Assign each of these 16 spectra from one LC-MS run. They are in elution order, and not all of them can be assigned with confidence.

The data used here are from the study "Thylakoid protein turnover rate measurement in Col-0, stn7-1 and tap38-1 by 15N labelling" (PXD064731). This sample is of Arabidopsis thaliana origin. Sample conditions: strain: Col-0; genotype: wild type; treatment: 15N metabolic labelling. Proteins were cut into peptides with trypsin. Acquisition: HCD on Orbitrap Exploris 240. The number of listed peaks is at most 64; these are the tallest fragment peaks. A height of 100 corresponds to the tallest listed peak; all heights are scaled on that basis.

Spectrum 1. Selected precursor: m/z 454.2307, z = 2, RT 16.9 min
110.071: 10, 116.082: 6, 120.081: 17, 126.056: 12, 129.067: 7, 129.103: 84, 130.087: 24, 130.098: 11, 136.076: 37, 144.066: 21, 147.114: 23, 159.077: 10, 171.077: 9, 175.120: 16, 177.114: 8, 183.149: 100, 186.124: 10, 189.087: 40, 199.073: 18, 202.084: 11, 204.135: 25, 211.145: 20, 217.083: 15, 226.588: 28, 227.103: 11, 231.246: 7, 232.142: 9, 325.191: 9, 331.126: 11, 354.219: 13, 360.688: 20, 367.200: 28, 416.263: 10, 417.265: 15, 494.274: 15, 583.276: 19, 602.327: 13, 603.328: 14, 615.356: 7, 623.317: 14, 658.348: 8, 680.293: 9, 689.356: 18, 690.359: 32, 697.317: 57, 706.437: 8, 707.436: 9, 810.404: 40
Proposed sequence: PLNSEYGK [0.99]
Fragment assignments: y_1-H2O (129.10) | y_1-NH3 (130.09) | imm(Y) (136.08) | y_1 (147.11) | a_2 (183.15) | y_2-H2O (186.12) | int SE-CO (189.09) | int SE-H2O (199.07) | int NS (202.08) | y_2 (204.14) | b_2 (211.15) | int SE (217.08) | b_3 (325.19) | int NSE (331.13) | y_3 (367.20) | y_5 (583.28) | y_6-NH3 (680.29) | y_6 (697.32) | y_7 (810.40)

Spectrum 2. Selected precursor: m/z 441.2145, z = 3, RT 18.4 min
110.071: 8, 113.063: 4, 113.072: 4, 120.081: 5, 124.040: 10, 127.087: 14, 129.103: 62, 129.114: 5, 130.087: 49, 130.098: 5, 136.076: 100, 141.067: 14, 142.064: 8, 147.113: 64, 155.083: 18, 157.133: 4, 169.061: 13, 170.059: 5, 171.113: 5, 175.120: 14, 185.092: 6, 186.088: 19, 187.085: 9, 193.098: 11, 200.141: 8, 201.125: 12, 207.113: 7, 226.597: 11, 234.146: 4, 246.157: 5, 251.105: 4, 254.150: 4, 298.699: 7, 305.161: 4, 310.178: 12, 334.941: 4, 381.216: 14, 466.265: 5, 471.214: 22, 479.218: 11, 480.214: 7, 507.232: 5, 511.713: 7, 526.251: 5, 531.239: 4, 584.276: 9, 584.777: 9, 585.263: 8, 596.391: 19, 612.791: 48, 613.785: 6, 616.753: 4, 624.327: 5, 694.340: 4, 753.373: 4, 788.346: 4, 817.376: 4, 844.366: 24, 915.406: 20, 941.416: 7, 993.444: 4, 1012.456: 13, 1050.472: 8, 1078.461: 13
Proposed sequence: PGGMERPTDAYK [0.99]
Fragment assignments: a_2 (127.09) | y_1-H2O (129.10) | imm(R) (129.11) | y_1-NH3 (130.09) | imm(Y) (136.08) | y_1 (147.11) | b_2 (155.08) | y_2 (310.18) | y_3 (381.22) | b_9++ (471.21) | y_4-NH3 (479.22) | y_10++ (584.28) | y_10++ isotope (584.78) | y_11++ (612.79) | y_6 (694.34) | b_9 (941.42) | b_10 (1012.46)

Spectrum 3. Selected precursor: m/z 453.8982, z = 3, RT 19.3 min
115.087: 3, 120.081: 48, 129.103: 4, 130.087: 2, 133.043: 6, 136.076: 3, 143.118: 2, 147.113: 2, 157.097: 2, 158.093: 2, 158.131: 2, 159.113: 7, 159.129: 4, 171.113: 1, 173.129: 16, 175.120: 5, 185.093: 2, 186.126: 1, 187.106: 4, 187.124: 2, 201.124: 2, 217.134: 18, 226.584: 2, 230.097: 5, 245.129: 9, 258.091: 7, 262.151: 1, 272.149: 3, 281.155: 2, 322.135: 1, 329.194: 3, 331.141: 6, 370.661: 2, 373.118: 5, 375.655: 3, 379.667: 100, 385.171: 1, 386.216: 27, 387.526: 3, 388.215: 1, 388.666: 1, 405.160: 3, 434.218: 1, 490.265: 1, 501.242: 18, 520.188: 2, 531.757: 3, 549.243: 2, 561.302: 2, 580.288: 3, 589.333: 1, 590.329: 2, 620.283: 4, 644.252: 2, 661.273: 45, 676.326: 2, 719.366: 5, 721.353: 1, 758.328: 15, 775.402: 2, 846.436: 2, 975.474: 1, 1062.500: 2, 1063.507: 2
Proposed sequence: SLPSEAVDEKER [0.90]
Fragment assignments: y_1-NH3 (158.09) | a_2 (173.13) | y_1 (175.12) | b_2 (201.12) | y_4-H2O++ (272.15) | y_4++ (281.16) | y_9++ (531.76) | y_4 (561.30) | y_10++ (580.29) | y_5 (676.33) | y_6 (775.40) | y_7 (846.44) | y_8 (975.47) | y_9 (1062.50) | y_9 isotope (1063.51)

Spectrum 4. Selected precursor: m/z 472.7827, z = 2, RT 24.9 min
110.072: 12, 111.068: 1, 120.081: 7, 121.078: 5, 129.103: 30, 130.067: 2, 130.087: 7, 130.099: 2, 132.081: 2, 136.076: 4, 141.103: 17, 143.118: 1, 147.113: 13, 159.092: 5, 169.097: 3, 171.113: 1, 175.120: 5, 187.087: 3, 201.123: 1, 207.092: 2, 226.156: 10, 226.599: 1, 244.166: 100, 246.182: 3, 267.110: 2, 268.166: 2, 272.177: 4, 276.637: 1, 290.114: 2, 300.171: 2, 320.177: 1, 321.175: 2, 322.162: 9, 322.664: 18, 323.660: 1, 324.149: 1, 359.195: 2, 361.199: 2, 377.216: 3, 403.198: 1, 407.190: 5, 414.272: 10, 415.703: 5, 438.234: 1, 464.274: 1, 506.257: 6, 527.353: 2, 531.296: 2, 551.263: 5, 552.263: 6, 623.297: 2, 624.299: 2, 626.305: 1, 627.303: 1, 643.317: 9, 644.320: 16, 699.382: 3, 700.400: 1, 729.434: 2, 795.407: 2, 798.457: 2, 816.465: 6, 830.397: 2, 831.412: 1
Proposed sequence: KSW[Oxidation]IPAVK [0.40]
Fragment assignments: y_1-H2O (129.10) | y_1-NH3 (130.09) | y_1 (147.11) | imm(W) (159.09) | y_2 (246.18) | y_4 (414.27) | prec-NH3++ (464.27) | y_5 (527.35) | b_4 (531.30) | b_6 (699.38) | y_6 (729.43) | b_7 (798.46) | y_7 (816.47)

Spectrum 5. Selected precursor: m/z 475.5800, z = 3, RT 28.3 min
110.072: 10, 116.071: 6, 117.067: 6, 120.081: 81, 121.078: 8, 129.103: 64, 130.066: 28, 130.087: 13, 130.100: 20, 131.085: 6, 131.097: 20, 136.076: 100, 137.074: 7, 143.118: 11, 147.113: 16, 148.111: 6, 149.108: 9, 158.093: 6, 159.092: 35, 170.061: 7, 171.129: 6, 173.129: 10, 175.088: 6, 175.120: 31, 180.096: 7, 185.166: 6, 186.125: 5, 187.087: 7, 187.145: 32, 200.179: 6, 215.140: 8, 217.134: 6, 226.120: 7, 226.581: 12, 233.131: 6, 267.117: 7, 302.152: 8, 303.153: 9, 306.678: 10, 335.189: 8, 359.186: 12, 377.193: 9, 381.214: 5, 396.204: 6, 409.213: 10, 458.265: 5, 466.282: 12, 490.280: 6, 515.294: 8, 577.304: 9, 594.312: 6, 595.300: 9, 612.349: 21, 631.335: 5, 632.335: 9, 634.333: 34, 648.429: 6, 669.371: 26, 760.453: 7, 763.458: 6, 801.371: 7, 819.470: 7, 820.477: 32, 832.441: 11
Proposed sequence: TIKDEGFGSLW[Oxidation]R [0.90]
Fragment assignments: imm(F) (120.08) | y_1-NH3 (158.09) | imm(W) (159.09) | y_1 (175.12) | a_2 (187.15) | b_2 (215.14) | y_2-H2O (359.19) | y_2 (377.19) | b_7++ (396.20) | b_4 (458.27) | y_3 (490.28) | y_4 (577.30) | y_5 (634.33)

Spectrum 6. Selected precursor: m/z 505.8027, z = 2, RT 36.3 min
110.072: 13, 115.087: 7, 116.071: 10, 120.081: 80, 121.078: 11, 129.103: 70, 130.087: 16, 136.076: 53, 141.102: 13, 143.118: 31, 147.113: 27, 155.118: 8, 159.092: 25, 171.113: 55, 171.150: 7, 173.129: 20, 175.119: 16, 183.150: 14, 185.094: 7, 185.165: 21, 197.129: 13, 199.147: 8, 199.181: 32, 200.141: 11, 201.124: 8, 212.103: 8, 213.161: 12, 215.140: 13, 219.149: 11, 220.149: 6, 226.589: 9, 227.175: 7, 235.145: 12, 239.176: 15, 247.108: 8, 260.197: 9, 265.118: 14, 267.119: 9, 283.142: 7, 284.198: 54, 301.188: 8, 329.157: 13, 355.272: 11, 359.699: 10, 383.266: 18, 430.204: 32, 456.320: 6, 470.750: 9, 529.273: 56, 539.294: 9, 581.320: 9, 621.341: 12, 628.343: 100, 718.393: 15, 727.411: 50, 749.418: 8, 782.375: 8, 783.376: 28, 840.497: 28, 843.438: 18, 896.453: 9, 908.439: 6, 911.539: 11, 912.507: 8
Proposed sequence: VALVVVTGD[Dehydrated]R [0.85]
Fragment assignments: a_2 (143.12) | b_2 (171.11) | y_1 (175.12) | b_3 (284.20) | y_3 (329.16) | a_4 (355.27) | b_4 (383.27) | y_4 (430.20) | y_5 (529.27) | y_6 (628.34) | y_7 (727.41) | y_8 (840.50) | y_9 (911.54)

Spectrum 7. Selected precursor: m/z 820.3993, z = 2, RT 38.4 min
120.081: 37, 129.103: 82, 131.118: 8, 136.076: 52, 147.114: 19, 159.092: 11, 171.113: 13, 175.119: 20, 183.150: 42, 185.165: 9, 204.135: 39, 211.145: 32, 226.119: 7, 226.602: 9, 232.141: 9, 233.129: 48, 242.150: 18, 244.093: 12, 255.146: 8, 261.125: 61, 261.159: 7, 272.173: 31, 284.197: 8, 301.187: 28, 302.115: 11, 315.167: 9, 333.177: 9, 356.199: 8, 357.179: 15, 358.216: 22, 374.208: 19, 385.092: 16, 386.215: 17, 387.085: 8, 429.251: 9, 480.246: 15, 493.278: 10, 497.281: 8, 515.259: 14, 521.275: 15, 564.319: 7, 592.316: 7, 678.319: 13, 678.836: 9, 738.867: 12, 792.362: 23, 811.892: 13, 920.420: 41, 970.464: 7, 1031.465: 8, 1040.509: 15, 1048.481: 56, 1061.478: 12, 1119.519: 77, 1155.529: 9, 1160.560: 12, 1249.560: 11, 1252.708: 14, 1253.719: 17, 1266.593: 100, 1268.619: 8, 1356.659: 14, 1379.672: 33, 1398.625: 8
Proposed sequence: KLENN[Deamidated]DFAGAVFEGK [0.80]; or KLEN[Deamidated]NDFAGAVFEGK [0.05]
The peaks do not settle the modification site.
Fragment assignments for the first candidate: imm(F) (120.08) | y_1-H2O (129.10) | y_1 (147.11) | y_2 (204.14) | y_3-H2O (315.17) | y_3 (333.18) | y_4 (480.25) | prec-NH3++ (811.89) | y_10 (1040.51) | b_10 (1061.48) | y_11 (1155.53) | b_11 (1160.56) | y_13 (1398.63)

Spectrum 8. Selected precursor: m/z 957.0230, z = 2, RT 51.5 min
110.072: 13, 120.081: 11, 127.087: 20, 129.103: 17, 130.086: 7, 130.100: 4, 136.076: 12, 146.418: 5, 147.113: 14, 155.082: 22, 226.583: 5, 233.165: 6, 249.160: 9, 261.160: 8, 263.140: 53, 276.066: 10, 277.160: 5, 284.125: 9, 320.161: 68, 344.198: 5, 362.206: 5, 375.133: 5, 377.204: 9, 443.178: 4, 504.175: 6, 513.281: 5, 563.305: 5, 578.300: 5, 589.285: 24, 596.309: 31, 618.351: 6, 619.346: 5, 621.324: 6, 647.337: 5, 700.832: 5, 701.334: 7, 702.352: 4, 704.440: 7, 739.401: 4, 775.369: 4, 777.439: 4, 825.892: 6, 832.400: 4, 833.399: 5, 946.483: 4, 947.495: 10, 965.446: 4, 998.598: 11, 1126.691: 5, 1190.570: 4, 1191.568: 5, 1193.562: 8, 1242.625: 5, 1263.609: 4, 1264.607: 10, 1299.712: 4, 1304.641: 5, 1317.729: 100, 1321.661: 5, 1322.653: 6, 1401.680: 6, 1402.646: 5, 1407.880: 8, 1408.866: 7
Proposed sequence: DC[Carbamidomethyl]VEPAIKPGETVLAAIK selected as M+2 [0.60]
Fragment assignments: y_1-H2O (129.10) | y_1-NH3 (130.09) | y_1 (147.11) | b_2 (276.07) | b_3 (375.13) | b_4 (504.18) | y_14++ (704.44) | prec-NH3++ (947.50) | y_10 (998.60) | y_11 (1126.69) | y_14 (1407.88)

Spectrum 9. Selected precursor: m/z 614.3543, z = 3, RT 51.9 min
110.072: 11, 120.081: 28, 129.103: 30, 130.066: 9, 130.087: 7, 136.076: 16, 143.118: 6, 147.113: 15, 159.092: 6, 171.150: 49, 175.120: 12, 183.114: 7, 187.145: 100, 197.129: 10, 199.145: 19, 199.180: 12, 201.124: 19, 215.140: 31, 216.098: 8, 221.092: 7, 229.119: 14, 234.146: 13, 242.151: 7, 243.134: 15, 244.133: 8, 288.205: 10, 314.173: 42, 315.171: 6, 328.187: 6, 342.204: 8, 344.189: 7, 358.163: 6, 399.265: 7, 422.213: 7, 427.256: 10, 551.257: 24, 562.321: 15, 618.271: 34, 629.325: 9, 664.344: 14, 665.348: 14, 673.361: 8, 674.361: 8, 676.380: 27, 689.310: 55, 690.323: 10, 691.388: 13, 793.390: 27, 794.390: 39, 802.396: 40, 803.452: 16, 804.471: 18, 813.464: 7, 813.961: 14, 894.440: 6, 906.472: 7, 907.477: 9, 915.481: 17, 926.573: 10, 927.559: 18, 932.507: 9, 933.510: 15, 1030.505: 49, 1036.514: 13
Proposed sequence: TIEVEVDKPLGLTLGQK selected as M+1 [0.30]
Fragment assignments: y_1-H2O (129.10) | y_1-NH3 (130.09) | y_1 (147.11) | a_2 (187.15) | b_2-H2O (197.13) | b_2 (215.14) | y_3-NH3 (315.17) | y_15++ (813.46) | y_15++ isotope (813.96) | y_9 (926.57)

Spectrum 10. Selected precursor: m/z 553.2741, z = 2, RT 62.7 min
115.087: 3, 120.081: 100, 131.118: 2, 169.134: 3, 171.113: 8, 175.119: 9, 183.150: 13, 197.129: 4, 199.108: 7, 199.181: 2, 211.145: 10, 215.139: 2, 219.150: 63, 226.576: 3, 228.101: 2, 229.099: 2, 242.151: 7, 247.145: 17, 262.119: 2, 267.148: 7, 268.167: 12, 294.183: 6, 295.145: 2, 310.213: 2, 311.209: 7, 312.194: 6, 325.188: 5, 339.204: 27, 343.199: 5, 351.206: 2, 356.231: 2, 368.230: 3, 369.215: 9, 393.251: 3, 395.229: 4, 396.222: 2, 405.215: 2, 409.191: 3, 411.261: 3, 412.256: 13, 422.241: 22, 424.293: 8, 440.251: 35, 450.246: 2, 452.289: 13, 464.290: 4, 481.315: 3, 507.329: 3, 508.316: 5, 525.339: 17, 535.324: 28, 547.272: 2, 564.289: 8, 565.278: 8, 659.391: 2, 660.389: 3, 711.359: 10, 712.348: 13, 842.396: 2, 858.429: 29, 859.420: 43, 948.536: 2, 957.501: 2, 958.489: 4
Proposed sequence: FVFFN[Deamidated]FQR [0.90]
Fragment assignments: imm(F) (120.08) | y_1 (175.12) | a_2 (219.15) | b_2 (247.15) | int FF (295.15) | y_3 (450.25) | y_4 (565.28) | y_5 (712.35) | y_6-NH3 (842.40) | y_6 (859.42) | y_7 (958.49)

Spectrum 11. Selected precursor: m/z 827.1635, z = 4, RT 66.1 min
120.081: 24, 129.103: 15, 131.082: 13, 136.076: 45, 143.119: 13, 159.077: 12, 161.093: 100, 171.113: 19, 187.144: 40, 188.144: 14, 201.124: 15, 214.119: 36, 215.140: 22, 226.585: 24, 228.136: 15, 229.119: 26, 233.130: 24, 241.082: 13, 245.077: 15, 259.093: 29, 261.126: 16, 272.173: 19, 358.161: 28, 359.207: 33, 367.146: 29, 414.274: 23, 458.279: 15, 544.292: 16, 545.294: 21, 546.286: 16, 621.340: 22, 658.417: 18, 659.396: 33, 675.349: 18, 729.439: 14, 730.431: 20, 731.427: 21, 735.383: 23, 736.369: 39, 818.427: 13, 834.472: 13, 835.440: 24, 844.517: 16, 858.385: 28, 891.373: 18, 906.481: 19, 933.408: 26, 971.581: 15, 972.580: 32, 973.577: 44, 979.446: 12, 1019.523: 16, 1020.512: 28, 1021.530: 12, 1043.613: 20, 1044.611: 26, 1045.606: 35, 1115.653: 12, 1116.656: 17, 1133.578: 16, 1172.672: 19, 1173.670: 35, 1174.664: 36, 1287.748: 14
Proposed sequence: SAEYMTHAPLGSLNSVGGVATEINAVN[Deamidated]YVSPR [0.90]
Fragment assignments: a_2 (131.08) | imm(Y) (136.08) | b_2 (159.08) | int VGG (214.12) | int GVA (228.14) | y_2 (272.17) | y_3 (359.21) | y_4 (458.28) | y_5 (621.34) | y_6 (736.37) | y_7 (835.44) | b_8 (891.37) | y_8 (906.48) | y_9 (1020.51)

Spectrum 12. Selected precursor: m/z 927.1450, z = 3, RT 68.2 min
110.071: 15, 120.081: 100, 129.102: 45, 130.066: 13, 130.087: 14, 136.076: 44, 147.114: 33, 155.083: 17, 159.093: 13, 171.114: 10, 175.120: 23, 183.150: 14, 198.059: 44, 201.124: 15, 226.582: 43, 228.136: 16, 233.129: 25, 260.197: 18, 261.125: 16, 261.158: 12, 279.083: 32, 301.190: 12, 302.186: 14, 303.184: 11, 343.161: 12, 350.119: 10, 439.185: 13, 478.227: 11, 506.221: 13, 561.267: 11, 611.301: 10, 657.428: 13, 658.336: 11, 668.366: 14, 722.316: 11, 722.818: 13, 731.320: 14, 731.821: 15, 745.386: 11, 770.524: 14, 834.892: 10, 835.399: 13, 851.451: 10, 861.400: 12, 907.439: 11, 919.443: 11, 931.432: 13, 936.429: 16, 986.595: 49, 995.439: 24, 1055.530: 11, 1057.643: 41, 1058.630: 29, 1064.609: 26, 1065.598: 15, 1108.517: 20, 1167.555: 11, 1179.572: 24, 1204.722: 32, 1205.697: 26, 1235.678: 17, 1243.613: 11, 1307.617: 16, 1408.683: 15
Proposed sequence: MM[Oxidation]AETVKEPPEDSLFASELNLAVLK selected as M+1 [0.60]; or M[Oxidation]MAETVKEPPEDSLFASELNLAVLK selected as M+1 [0.30]
The peaks do not settle the modification site.
Fragment assignments for the first candidate: imm(F) (120.08) | y_1-H2O (129.10) | y_1-NH3 (130.09) | y_1 (147.11) | y_2 (260.20) | b_2 (279.08) | b_3 (350.12) | int PPED (439.19) | y_6 (657.43) | b_13-H2O++ (722.32) | b_13-NH3++ (722.82) | b_13++ (731.32) | b_13++ isotope (731.82) | y_7 (770.52) | b_15++ (861.40) | b_17-H2O++ (931.43) | b_8 (936.43) | y_9 (986.60) | y_10 (1057.64) | y_11 (1204.72) | b_24-H2O++ (1307.62)

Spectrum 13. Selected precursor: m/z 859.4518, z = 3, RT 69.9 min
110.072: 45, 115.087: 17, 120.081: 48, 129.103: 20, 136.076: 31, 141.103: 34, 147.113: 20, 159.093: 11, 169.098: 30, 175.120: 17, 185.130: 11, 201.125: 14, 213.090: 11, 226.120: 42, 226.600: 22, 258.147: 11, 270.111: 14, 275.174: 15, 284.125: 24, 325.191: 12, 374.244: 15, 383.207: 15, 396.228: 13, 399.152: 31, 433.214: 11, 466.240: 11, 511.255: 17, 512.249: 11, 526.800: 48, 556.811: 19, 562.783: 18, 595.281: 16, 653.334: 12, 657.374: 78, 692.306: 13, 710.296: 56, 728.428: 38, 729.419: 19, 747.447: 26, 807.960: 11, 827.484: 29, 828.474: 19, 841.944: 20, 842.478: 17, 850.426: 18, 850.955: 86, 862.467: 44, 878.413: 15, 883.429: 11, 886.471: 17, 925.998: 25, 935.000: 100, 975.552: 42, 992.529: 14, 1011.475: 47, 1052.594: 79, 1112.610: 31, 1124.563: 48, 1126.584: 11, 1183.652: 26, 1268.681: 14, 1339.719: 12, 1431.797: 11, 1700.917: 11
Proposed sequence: LGPDQAATEQLLATDPQVAPWVQK [0.99]
Fragment assignments: y_1-H2O (129.10) | y_1 (147.11) | imm(W) (159.09) | y_2-NH3 (258.15) | int GPD (270.11) | y_2 (275.17) | int PQV (325.19) | y_3 (374.24) | int PWV (383.21) | int PQVA (396.23) | b_5 (511.26) | y_9++ (526.80) | b_7 (653.33) | y_5 (657.37) | y_6 (728.43) | y_7 (827.48) | b_9 (883.43) | b_10 (1011.48) | y_9 (1052.59) | b_11 (1124.56) | y_11 (1268.68) | y_12 (1339.72)

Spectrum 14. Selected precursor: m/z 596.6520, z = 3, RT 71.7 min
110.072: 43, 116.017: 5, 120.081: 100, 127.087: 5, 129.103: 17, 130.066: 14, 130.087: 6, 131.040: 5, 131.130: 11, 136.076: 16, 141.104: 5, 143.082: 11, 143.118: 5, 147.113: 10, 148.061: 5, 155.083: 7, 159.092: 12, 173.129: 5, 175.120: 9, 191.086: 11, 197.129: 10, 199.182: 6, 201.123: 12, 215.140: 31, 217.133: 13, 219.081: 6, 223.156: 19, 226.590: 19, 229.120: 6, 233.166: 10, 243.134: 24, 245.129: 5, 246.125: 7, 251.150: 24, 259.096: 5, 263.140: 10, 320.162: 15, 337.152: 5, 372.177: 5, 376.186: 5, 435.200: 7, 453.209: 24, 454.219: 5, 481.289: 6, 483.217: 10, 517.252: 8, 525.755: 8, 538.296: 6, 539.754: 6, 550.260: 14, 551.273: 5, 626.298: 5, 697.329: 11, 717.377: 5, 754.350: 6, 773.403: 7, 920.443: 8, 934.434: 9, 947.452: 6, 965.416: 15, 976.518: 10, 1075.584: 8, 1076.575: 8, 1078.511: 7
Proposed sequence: LELQ[Deamidated]EVVDFLKNPDK [0.45]; or LELQEVVDFLKNPDK selected as M+1 [0.05]
Either deamidation, or the instrument picked a heavier isotope.
Fragment assignments for the first candidate: imm(F) (120.08) | y_1-H2O (129.10) | y_1-NH3 (130.09) | y_1 (147.11) | a_2 (215.14) | b_2 (243.13) | int ELQ[Deamidated] (372.18) | int DFL (376.19) | y_9++ (538.30) | y_8 (976.52) | y_9 (1075.58)

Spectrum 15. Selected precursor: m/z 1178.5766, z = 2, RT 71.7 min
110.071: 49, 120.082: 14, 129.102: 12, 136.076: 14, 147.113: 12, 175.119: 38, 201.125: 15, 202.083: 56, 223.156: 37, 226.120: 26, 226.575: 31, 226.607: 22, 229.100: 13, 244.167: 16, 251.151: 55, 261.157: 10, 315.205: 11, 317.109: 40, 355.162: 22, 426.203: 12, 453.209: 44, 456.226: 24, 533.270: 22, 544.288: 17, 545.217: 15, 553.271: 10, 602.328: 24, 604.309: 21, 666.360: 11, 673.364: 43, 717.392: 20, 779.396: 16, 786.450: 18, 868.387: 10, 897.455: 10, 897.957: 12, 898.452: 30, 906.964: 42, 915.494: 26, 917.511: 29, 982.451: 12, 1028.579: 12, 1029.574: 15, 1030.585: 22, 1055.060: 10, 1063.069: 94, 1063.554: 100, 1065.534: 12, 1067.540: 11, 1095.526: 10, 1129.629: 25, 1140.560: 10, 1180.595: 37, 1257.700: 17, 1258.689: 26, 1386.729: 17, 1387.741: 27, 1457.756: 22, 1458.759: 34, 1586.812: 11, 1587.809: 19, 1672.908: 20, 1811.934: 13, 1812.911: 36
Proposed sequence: NSDIDPQEAQ[Deamidated]QTLEIAEANLR [0.55]; or NSDIDPQEAQQ[Deamidated]TLEIAEANLR [0.40]
The peaks do not settle the modification site.
Fragment assignments for the first candidate: y_1 (175.12) | b_2 (202.08) | b_3 (317.11) | int PQE (355.16) | int PQEA (426.20) | b_5 (545.22) | y_5 (602.33) | y_6 (673.36) | y_7 (786.45) | y_16-H2O++ (897.46) | y_16-NH3++ (897.96) | y_8-NH3 (898.45) | y_8 (915.49) | y_9 (1028.58) | y_10 (1129.63) | y_11 (1257.70) | y_12 (1386.73) | y_12 isotope (1387.74) | y_13 (1457.76) | y_13 isotope (1458.76) | y_14 (1586.81) | y_14 isotope (1587.81) | y_16 (1811.93)

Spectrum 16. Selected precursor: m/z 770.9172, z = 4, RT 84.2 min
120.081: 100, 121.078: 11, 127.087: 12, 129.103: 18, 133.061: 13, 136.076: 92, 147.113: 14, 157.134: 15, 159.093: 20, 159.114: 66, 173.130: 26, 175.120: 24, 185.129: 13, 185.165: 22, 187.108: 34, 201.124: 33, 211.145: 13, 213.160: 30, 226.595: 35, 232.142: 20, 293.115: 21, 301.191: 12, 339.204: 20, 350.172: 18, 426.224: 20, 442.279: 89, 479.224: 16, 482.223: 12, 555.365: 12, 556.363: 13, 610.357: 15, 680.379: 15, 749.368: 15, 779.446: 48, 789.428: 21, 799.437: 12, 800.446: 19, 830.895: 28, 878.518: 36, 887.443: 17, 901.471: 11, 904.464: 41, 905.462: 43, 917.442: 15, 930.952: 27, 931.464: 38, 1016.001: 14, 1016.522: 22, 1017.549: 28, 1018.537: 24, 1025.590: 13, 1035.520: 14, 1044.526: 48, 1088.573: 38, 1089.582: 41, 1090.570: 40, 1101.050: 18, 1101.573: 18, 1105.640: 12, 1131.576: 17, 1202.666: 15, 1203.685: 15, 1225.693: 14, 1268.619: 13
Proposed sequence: GPGGGVIAAVVIGGLSLYGATHTLYNVDGGHR selected as M+2 [0.90]
Fragment assignments: a_2 (127.09) | imm(Y) (136.08) | y_1 (175.12) | y_4 (426.22) | b_9 (680.38) | y_14++ (749.37) | b_10 (779.45) | y_15++ (830.90) | b_11 (878.52) | y_16++ (887.44) | y_8 (917.44) | y_17++ (930.95) | y_19++ (1016.00) | y_20-H2O++ (1035.52) | y_20++ (1044.53) | y_21++ (1101.05) | b_14 (1105.64) | y_10 (1131.58) | y_11 (1268.62)